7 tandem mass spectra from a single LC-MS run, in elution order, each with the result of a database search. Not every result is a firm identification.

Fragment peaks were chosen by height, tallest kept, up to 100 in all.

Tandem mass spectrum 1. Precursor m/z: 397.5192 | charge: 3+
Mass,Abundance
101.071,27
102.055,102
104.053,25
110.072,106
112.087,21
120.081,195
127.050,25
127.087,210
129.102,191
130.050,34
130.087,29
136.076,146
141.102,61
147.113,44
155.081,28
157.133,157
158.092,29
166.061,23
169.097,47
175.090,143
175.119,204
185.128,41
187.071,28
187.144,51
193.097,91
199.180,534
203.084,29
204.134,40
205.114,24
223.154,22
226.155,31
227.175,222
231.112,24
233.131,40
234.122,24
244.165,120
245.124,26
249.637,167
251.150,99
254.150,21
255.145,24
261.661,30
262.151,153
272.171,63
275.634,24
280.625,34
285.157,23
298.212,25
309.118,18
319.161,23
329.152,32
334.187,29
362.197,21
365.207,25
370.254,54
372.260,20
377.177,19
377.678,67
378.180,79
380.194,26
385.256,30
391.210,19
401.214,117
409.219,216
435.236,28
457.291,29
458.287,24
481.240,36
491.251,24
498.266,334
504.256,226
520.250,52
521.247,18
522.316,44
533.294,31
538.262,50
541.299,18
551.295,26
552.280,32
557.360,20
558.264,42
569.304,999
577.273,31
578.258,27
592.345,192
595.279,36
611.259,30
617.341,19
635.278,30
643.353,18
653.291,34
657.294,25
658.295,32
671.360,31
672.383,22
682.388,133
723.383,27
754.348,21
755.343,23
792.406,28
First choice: LHTES(fo)GEFSR
Confidence: 0.80
Lower-ranked matches: LHT(fo)ESGEFSR 0.10; none of these 0.10
The doubt is over which residue is modified.
Species: Mus musculus | Neutral mass: 1189.536 Da
Matched peaks for the leading candidate: 102.06 is immonium E, 110.07 is immonium H, 112.09 is immonium R-NH3, 120.08 is immonium F, 158.09 is y1-NH3, 175.12 is y1, 205.11 is y3(2+), 223.15 is a2, 245.12 is y2-NH3, 251.15 is b2, 262.15 is y2, 334.19 is b3-H2O, 391.21 is y3-H2O, 409.22 is y3, 481.24 is b4, 520.25 is y4-H2O, 538.26 is y4, 577.27 is y5-H2O, 578.26 is b5-H2O, 595.28 is y5, 635.28 is b6-H2O, 653.29 is b6

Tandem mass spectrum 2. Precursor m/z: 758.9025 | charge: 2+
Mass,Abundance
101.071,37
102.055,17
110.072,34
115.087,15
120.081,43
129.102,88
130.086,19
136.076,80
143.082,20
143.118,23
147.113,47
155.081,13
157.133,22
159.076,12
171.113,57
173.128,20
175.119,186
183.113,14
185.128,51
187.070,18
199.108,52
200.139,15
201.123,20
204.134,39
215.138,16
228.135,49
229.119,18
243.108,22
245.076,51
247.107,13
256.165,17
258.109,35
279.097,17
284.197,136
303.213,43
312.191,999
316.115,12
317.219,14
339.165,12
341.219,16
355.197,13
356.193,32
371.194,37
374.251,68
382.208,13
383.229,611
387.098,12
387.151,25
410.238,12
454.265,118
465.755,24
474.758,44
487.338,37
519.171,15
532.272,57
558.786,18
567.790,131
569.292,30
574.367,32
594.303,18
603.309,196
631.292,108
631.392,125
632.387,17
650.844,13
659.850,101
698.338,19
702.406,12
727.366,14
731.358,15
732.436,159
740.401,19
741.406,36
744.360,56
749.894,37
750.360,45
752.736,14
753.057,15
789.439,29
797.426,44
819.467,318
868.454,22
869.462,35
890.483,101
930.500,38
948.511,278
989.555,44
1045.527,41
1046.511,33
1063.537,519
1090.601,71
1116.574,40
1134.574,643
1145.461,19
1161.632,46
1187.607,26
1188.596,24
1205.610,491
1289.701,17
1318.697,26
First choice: (fo)-GILAADESTGSIAKR
Confidence: 0.90
Neutral mass: 1515.790 Da
Matched peaks: 102.06 is immonium E, 115.09 is AA-CO internal, 143.08 is AA internal, 157.13 is LA-CO internal, 159.08 is TG internal, 171.11 is a2, 173.13 is SI-CO internal, 175.12 is y1, 183.11 is SI-H2O internal, 185.13 is LA internal, 187.07 is AD internal, 199.11 is b2, 200.14 is AK internal, 201.12 is SI internal, 245.08 is DE internal, 256.17 is LAA internal, 258.11 is AAD internal, 284.20 is a3, 303.21 is y2, 312.19 is b3, 316.12 is ADE internal, 371.19 is LAAD internal, 374.25 is y3, 383.23 is b4, 387.15 is AADE internal, 410.24 is y8(2+), 454.27 is b5, 465.76 is y9-H2O(2+), 474.76 is y9(2+), 487.34 is y4, 532.27 is y10(2+), 558.79 is y11-H2O(2+), 567.79 is y11(2+), 569.29 is b6, 574.37 is y5, 594.30 is y12-H2O(2+), 603.31 is y12(2+), 631.39 is y6, 650.84 is y13-H2O(2+), 659.85 is y13(2+), 698.34 is b7, 732.44 is y7, 749.89 is parent-H2O(2+), 819.47 is y8, 930.50 is y9-H2O, 948.51 is y9, 1045.53 is y10-H2O, 1046.51 is y10-NH3, 1063.54 is y10, 1134.57 is y11, 1187.61 is y12-H2O, 1205.61 is y12, 1318.70 is y13

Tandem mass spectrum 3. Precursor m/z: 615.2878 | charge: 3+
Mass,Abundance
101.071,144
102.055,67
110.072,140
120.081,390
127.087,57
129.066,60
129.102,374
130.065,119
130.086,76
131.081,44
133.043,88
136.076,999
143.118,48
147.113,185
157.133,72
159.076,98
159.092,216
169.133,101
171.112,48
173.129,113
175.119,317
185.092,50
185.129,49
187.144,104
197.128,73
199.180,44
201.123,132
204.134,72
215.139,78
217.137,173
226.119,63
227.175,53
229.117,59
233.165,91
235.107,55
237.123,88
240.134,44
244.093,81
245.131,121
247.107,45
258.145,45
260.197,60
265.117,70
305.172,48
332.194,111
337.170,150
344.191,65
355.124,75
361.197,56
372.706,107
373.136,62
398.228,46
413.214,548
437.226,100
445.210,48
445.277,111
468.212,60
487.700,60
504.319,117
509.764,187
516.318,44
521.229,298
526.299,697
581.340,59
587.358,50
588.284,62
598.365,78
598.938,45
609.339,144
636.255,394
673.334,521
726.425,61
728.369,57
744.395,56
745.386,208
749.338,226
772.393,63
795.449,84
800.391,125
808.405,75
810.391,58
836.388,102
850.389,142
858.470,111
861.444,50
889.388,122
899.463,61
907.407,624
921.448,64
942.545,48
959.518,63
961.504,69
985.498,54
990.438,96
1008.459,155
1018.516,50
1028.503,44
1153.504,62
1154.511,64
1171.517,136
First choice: KGADIM(cam)YTGTLDC(cam)WR
Confidence: 0.40
Lower-ranked matches: KGAD(cam)IMYTGTLDC(cam)WR 0.25; K(cam)GADIMYTGTLDC(cam)WR 0.05; none of these 0.30
The doubt is over which residue is modified.
Neutral mass: 1842.842 Da
Matched peaks for the leading candidate: 101.07 is GA-CO internal, 120.08 is b3-H2O(2+), 129.07 is GA internal, 131.08 is TG-CO internal, 133.04 is immonium C(cam), 136.08 is immonium Y, 159.08 is TG internal, 159.09 is immonium W, 175.12 is y1, 187.14 is TL-CO internal, 197.13 is TL-H2O internal, 201.12 is DI-CO internal, 215.14 is TL internal, 229.12 is DI internal, 237.12 is YT-CO internal, 240.13 is b3-NH3, 244.09 is GAD internal, 247.11 is YT-H2O internal, 265.12 is YT internal, 337.17 is b6(2+), 361.20 is y2, 521.23 is y3, 636.26 is y4, 673.33 is b6, 749.34 is y5, 808.41 is a7, 836.39 is b7, 850.39 is y6, 889.39 is y7-H2O, 907.41 is y7, 990.44 is y8-H2O, 1008.46 is y8, 1153.50 is y9-H2O, 1154.51 is y9-H2O iso1, 1171.52 is y9

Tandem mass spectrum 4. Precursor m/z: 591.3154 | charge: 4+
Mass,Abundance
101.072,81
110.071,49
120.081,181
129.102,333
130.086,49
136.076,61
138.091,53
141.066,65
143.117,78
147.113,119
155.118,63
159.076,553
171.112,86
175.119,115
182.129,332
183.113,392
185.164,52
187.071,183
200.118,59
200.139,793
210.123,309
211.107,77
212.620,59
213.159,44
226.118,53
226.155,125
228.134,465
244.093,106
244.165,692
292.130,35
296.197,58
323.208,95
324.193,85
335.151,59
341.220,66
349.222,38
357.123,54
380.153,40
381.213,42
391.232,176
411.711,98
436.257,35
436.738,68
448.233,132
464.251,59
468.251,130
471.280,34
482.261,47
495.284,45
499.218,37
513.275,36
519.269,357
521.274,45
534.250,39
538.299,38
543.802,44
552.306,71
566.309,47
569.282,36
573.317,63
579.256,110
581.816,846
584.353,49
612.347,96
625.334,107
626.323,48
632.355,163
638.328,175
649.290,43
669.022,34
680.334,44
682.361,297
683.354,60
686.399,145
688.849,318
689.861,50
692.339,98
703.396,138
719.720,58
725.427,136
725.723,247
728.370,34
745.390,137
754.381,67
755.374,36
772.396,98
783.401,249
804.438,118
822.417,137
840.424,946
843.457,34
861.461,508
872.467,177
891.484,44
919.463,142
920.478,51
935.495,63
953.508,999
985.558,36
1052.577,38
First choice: DAGIRVIM(ox)ITGDNKGTAIAIC(cam)R selected as M+1
Confidence: 0.99
Species: Mus musculus | Neutral mass: 2361.232 Da (M+1 peak)
Matched peaks: 159.08 is a2, 175.12 is y1, 187.07 is b2, 244.09 is b3, 335.15 is y2, 436.74 is b8(2+), 448.23 is y3, 495.28 is y9(2+), 513.28 is b5, 519.27 is y4, 543.80 is b10(2+), 552.31 is y10(2+), 584.35 is a6, 612.35 is b6, 632.36 is y5, 638.33 is y12(2+), 669.02 is y18(3+), 680.33 is y13-NH3(2+), 688.85 is y13(2+), 703.40 is y6, 725.43 is b7, 725.72 is y20(3+), 745.39 is y14(2+), 804.44 is y7, 843.46 is y8-H2O, 861.46 is y8, 872.47 is b8, 985.56 is b9

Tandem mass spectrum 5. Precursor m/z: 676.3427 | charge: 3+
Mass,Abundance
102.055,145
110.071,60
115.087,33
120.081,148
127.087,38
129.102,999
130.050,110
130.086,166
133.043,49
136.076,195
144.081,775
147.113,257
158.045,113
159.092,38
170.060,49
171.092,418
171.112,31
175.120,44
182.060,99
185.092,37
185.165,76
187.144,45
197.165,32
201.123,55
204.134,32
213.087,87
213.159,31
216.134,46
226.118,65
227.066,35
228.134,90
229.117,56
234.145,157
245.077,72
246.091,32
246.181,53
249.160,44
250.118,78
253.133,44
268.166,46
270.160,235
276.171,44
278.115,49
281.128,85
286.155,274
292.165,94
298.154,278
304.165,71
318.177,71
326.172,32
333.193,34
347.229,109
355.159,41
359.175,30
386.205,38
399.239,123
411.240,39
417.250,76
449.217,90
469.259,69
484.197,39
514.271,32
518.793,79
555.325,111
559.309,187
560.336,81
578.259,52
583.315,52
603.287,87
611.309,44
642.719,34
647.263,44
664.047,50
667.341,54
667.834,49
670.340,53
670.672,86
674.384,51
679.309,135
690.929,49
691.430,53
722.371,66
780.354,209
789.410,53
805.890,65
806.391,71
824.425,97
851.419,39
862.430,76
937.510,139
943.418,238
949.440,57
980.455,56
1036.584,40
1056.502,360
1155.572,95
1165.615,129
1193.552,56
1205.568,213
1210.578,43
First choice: (fo)-FKLNYKPQEEYPDLSK
Confidence: 0.75
Lower-ranked matches: FK(fo)LNYKPQEEYPDLSK 0.10; none of these 0.15
The doubt is over which residue is modified.
Species: Mus musculus | Neutral mass: 2026.006 Da
Matched peaks for the leading candidate: 102.06 is immonium E, 120.08 is immonium F, 129.10 is y1-H2O, 130.09 is y1-NH3, 136.08 is immonium Y, 147.11 is y1, 216.13 is y2-H2O, 234.15 is y2, 276.17 is a2, 286.16 is b2-H2O, 304.17 is b2, 326.17 is PDL internal, 347.23 is y3, 355.16 is PQE internal, 399.24 is b3-H2O, 417.25 is b3, 514.27 is b4-NH3, 559.31 is y5, 603.29 is y10(2+), 647.26 is PQEEY internal, 667.34 is y11(2+), 670.34 is parent-H2O(3+), 670.67 is parent-NH3(3+), 722.37 is y6, 805.89 is y13(2+), 806.39 is y13(2+) iso1, 851.42 is y7, 862.43 is y14(2+), 980.46 is y8, 1205.57 is y10

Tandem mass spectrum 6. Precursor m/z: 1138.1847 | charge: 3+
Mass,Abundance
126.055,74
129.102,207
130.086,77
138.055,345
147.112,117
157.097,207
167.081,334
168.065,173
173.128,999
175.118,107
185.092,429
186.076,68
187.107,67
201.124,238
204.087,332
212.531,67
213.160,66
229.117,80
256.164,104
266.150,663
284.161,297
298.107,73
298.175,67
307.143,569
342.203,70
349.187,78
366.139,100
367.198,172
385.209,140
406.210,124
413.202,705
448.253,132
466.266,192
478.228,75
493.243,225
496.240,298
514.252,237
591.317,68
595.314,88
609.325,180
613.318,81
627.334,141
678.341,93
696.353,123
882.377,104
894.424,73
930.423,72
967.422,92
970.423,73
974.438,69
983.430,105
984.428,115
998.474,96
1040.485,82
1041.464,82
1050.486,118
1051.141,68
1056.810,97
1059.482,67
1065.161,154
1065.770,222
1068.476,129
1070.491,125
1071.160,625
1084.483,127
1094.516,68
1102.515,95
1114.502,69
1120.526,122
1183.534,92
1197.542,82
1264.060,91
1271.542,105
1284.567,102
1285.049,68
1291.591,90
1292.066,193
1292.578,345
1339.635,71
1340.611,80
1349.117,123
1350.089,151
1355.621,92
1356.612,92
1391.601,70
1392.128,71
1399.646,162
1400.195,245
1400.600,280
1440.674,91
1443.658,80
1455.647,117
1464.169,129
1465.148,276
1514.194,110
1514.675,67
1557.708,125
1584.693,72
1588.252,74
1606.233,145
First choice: SLPSVETLGC(cam)TSVIC(cam)SDKTGTLTTNQMSVC(cam)K + a calcium ion in place of two protons (+37.947 Da) (site open)
Confidence: 0.90
Species: Mus musculus | Neutral mass: 3411.532 Da
Matched peaks: 129.10 is y1-H2O, 130.09 is y1-NH3, 147.11 is y1, 173.13 is a2, 201.12 is b2, 266.15 is PSV-H2O internal, 284.16 is PSV internal, 298.18 is b3, 307.14 is y2, 367.20 is b4-H2O, 385.21 is b4, 406.21 is y3, 413.20 is PSVE internal, 466.27 is b5-H2O, 493.24 is y4, 514.25 is PSVET internal, 595.31 is b6-H2O, 613.32 is b6, 627.33 is PSVETL internal, 696.35 is b7-H2O, 967.42 is y8, 1041.46 is y18(2+), 1050.49 is y9-H2O, 1068.48 is y9, 1285.05 is y23-NH3(2+), 1339.64 is y12, 1350.09 is y24(2+), 1391.60 is y25-H2O(2+), 1400.60 is y25(2+), 1440.67 is y13, 1465.15 is y26(2+), 1514.68 is y27(2+)

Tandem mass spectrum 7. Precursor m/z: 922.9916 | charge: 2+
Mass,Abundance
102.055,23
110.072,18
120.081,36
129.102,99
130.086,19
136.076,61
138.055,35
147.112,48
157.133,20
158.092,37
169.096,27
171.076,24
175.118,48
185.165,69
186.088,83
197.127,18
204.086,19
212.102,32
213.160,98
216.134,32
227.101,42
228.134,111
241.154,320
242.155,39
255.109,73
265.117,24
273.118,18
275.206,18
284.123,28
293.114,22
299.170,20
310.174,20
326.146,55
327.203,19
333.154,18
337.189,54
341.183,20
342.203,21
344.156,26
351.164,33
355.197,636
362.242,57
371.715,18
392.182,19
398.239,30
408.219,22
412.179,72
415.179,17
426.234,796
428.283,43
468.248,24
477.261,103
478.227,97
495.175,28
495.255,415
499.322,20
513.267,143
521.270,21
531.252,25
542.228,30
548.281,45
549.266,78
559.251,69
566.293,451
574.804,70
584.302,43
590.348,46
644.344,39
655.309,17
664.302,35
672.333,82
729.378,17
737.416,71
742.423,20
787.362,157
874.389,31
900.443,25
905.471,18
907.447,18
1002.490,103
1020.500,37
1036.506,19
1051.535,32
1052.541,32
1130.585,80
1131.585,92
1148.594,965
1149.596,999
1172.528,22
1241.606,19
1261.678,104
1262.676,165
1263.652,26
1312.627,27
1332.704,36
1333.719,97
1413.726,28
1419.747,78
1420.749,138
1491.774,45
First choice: (fo)-VLNASAIPEGQFIDSKK
Confidence: 0.90
Neutral mass: 1843.969 Da
Matched peaks: 102.06 is immonium E, 120.08 is immonium F, 129.10 is y1-H2O, 130.09 is y1-NH3, 147.11 is y1, 158.09 is NA-CO internal, 186.09 is NA internal, 213.16 is a2, 216.13 is SK internal, 227.10 is PE internal, 228.13 is LN internal, 241.15 is b2, 255.11 is NAS-H2O internal, 273.12 is NAS internal, 275.21 is y2, 284.12 is PEG internal, 299.17 is LNA internal, 327.20 is a3, 333.15 is GQF internal, 337.19 is b3-H2O, 344.16 is NASA internal, 355.20 is b3, 362.24 is y3, 398.24 is a4, 408.22 is b4-H2O, 412.18 is PEGQ internal, 426.23 is b4, 477.26 is y4, 495.26 is b5-H2O, 513.27 is b5, 559.25 is PEGQF internal, 566.29 is b6-H2O, 574.80 is y10(2+), 584.30 is b6, 590.35 is y5, 672.33 is PEGQFI internal, 737.42 is y6, 905.47 is b9-H2O, 1051.54 is y9, 1052.54 is y9 iso1, 1130.59 is y10-H2O, 1131.59 is y10-NH3, 1148.59 is y10, 1149.60 is y10 iso1, 1261.68 is y11, 1332.70 is y12, 1419.75 is y13

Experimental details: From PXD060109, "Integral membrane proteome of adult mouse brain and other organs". The sample under study is from Mus musculus. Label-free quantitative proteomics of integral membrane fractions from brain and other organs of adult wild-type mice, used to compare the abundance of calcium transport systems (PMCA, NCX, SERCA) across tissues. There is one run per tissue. Conditions of this sample: genotype: wild type; material: skeletal muscle; extract: integral membrane fraction (carbonate-extracted); time: adult. Enzyme: trypsin.